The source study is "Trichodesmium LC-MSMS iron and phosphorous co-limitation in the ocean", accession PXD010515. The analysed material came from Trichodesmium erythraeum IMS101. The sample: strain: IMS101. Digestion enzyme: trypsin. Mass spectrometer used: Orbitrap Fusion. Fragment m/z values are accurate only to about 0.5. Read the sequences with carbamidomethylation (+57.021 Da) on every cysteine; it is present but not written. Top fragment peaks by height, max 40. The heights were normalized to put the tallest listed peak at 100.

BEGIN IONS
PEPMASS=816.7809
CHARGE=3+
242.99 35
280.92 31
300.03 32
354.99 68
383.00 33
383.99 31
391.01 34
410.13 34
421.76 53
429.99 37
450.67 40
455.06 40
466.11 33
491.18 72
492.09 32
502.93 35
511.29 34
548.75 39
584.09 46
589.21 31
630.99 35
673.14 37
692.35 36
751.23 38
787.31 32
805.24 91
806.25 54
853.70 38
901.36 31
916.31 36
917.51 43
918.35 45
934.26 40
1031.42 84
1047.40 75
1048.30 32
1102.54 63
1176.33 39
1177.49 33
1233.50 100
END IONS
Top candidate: DKFLLSTLLAIGELENSLGSEAK
Estimated probability: 99%
Mods: none; Calculated monoisotopic mass: 2447.3159 Da; Mass error: +2.0 ppm; Explained intensity: 46%; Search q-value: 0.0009
Annotation: 391.01 b3; 491.18 y5; 492.09 y5 M+1; 589.21 y11++ or a5; 805.24 y8 or b7; 916.31 y18++; 918.35 b8; 934.26 y9; 1031.42 b9; 1047.40 y10; 1048.30 y10 M+1; 1102.54 b10; 1176.33 y11; 1177.49 y11 M+1; 1233.50 y12